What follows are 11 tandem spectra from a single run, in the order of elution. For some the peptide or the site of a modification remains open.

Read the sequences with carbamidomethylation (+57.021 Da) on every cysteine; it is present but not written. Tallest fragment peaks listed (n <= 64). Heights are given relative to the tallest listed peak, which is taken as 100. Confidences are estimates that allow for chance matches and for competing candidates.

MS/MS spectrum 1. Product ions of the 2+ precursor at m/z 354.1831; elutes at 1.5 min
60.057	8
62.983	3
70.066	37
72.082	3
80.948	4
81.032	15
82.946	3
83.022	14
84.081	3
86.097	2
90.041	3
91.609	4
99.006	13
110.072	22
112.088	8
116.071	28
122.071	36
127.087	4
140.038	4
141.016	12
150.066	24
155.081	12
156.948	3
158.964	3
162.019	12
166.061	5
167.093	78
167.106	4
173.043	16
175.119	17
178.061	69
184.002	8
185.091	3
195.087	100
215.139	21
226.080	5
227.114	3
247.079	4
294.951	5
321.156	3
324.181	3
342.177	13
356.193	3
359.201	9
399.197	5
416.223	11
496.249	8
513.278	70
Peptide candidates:
1. GHPGPSR: strong, 95%
Precursor mass error: +0.8 ppm
Taxon: Homo sapiens
Observed mass: 706.352 Da
Annotated peaks:
70.066 → imm P
110.072 → imm H
112.088 → imm R-NH3
127.087 → internal PG-CO
155.081 → internal PG
167.093 → a2
175.119 → y1
185.091 → internal PS
195.087 → b2
342.177 → y3-NH3
359.201 → y3
399.197 → y4-NH3
416.223 → y4
496.249 → y5-NH3
513.278 → y5

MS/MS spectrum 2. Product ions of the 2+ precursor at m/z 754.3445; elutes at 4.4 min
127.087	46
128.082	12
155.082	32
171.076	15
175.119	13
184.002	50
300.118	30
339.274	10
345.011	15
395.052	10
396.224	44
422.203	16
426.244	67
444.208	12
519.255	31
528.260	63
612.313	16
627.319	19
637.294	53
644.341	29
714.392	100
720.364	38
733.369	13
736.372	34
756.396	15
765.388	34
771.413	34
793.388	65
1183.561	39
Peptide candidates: no confident match
Observed mass: 1506.674 Da

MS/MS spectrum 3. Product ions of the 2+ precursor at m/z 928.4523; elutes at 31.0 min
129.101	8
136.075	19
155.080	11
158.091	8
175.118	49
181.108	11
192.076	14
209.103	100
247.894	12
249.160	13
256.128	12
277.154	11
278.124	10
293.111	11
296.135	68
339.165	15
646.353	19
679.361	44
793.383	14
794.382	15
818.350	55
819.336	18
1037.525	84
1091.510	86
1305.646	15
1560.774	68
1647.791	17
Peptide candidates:
1. AHSPASTLPNSPGSTFER: strong, 90%
Precursor mass error: +2.2 ppm
Taxon: Homo sapiens
Observed mass: 1854.890 Da
Annotated peaks:
155.080 → internal PG
158.091 → y1-NH3
175.118 → y1
181.108 → a2
209.103 → b2
256.128 → internal SPA
278.124 → b3-H2O
296.135 → b3
793.383 → y7
1091.510 → y10
1305.646 → y12
1560.774 → y15
1647.791 → y16

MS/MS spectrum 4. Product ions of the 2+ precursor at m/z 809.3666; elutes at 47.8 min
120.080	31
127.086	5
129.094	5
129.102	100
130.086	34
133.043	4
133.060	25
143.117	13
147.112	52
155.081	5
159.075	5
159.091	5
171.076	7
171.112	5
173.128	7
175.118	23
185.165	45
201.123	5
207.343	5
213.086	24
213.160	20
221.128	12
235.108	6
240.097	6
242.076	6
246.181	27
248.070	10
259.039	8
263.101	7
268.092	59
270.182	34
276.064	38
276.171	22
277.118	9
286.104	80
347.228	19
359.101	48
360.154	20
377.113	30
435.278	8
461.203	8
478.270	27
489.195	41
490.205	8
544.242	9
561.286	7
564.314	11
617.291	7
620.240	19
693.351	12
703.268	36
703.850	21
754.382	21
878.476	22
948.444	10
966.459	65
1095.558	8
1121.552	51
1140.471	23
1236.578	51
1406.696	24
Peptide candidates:
1. DCTFKPDFEMTVK: very strong, 99%
Precursor mass error: -1.7 ppm
Taxon: Homo sapiens
Observed mass: 1616.719 Da
Annotated peaks:
120.080 → imm F
129.102 → y1-H2O
130.086 → y1-NH3
133.043 → imm C(cam)
147.112 → y1
246.181 → y2
248.070 → a2
276.064 → b2
347.228 → y3
359.101 → b3-H2O
360.154 → internal PDF
377.113 → b3
461.203 → internal EMTV
478.270 → y4
489.195 → internal PDFE
620.240 → internal PDFEM
754.382 → y6
948.444 → y8-H2O
966.459 → y8
1140.471 → b9

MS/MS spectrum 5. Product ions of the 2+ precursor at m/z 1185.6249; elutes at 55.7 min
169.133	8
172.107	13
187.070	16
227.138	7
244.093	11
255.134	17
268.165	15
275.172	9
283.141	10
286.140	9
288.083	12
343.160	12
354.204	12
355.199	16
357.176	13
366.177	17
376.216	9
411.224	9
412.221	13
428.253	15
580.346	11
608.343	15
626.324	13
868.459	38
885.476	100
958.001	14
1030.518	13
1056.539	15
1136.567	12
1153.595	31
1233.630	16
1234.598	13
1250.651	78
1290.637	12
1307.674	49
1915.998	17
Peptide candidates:
1. GEVGLPGLSGPVGPPGNPGANGLTGAK: strong, 90%
Precursor mass error: +0.6 ppm
Taxon: Homo sapiens
Observed mass: 2369.235 Da
Annotated peaks:
187.070 → b2
268.165 → internal GLP
275.172 → y3
286.140 → b3
343.160 → b4
355.199 → internal PGLS
366.177 → internal PPGN
376.216 → y4
412.221 → internal PGLSG
868.459 → y10-NH3
885.476 → y10
958.001 → y22++
1056.539 → y12
1136.567 → y13-NH3
1153.595 → y13
1233.630 → y14-NH3
1250.651 → y14
1290.637 → y15-NH3
1307.674 → y15

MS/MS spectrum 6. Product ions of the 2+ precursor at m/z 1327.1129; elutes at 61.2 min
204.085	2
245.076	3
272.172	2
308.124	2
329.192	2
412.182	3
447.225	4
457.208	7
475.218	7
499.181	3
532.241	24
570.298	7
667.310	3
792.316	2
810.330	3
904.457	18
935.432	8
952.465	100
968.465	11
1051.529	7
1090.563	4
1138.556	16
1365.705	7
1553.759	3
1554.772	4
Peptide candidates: not identified
Observed mass: 2652.211 Da

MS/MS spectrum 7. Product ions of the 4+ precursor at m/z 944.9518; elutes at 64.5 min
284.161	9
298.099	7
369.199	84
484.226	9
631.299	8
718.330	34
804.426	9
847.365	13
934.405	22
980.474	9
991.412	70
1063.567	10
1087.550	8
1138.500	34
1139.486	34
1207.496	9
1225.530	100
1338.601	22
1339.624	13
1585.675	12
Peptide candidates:
1. TSLDSNENLLLVHCGPTLINSCISFGSESFDGHR: strong, 90%
Precursor mass error: +5.6 ppm
Observed mass: 3775.778 Da
Annotated peaks:
284.161 → b3-H2O
298.099 → internal HC
369.199 → y3
484.226 → y4
631.299 → y5
718.330 → y6
847.365 → y7
934.405 → y8
991.412 → y9
1087.550 → b20-H2O++
1138.500 → y10
1207.496 → y11-H2O
1225.530 → y11
1338.601 → y12
1585.675 → y14

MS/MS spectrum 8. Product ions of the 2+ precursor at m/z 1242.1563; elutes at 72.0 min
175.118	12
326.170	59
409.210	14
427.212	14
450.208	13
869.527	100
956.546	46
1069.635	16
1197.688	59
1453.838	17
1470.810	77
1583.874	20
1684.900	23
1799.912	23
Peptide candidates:
1. VTASDPLDTLGSEGALSPGGVASLLR: strong, 90%
Precursor mass error: +2.6 ppm
Observed mass: 2482.298 Da
Annotated peaks:
175.118 → y1
326.170 → internal DPL
869.527 → y9
956.546 → y10
1069.635 → y11
1197.688 → y13
1470.810 → y16
1583.874 → y17
1684.900 → y18

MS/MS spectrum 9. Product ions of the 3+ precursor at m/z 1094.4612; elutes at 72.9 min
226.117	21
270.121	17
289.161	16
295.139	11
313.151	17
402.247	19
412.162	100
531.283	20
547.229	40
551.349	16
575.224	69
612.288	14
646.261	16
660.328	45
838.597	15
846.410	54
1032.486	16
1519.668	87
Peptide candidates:
1. [Gln->pyro-Glu]-QWNYACM[Oxidation]PTPQSLGEPTECWWEEINR: strong, 90%
Precursor mass error: -2.2 ppm
Taxon: Homo sapiens
Observed mass: 3280.362 Da
Annotated peaks:
226.117 → internal PQ
270.121 → a2
289.161 → y2
295.139 → internal PQS-H2O
313.151 → internal PQS
402.247 → y3
412.162 → b3
531.283 → y4
547.229 → a4
575.224 → b4
646.261 → b5
660.328 → y5
846.410 → y6
1032.486 → y7
1519.668 → y11

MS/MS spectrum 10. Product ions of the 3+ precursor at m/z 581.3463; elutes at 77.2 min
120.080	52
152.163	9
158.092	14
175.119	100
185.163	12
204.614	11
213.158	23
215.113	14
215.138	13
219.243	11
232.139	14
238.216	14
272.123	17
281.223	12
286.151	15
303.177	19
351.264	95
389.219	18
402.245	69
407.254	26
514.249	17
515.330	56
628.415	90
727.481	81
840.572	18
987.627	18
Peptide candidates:
1. IEDGVLQFLVLLVAGR: very strong, 99%
Precursor mass error: +1.9 ppm
Taxon: Homo sapiens
Observed mass: 1741.017 Da
Annotated peaks:
120.080 → imm F
158.092 → y1-NH3
175.119 → y1
185.163 → internal VL-CO
213.158 → internal VL
215.113 → y2-NH3
215.138 → a2
232.139 → y2
272.123 → internal DGV
286.151 → y3-NH3
303.177 → y3
389.219 → internal LQF
402.245 → y4
514.249 → b5
515.330 → y5
628.415 → y6
727.481 → y7
840.572 → y8
987.627 → y9

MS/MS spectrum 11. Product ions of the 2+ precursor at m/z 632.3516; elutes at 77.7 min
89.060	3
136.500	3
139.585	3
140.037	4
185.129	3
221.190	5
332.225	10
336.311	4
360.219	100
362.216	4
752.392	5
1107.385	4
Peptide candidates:
1. ALKFLEDSNVK: very weak, 30%
Observed mass: 1262.689 Da
Annotated peaks:
185.129 → b2
360.219 → y3

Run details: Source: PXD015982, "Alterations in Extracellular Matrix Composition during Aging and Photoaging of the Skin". The biological source of the sample is Homo sapiens. Digestion of the proteins employed trypsin. The instrument in this experiment was LTQ Orbitrap Velos.